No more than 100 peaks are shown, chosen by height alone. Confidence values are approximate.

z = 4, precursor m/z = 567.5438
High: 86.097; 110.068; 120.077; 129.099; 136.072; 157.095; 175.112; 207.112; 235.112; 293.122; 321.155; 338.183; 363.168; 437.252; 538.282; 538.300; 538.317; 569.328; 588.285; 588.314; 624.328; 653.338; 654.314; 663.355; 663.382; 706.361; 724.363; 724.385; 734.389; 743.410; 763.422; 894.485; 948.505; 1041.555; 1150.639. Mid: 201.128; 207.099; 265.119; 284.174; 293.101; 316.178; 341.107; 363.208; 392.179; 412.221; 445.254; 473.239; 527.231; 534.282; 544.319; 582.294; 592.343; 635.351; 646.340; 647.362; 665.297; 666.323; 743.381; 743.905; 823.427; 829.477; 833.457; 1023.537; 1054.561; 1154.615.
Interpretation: GVSFYEVPPHLFAVADTVYR - confident
Modifications: none; Theoretical neutral mass: 2266.1423 Da; Backbone bonds with an ion: 12 of 19; Source protein: Unconventional myosin-Ic (MYO1C, O00159); Organism: Homo sapiens; Precursor neutral mass: 2266.146 Da
Ion assignments:
  338.183 y2
  437.252 y3
  538.300 y4
  653.338 y5
  724.363 y6
  823.427 y7
  412.221 y7(2+)
  894.485 y8
  1041.555 y9
  1154.615 y10
  646.340 y11(2+)
  743.410 y13(2+)
  157.095 b2
  321.155 y2-17
  706.361 y6-18
  1023.537 y9-18
  734.389 y13-18(2+)
  665.297 b6-18
  445.254 internal PPHL
  86.097 imm(L/I)
  743.905 y13(2+) iso1

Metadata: organism=Homo sapiens. Digestion enzyme: trypsin. MS/MS acquired on TripleTOF 5600.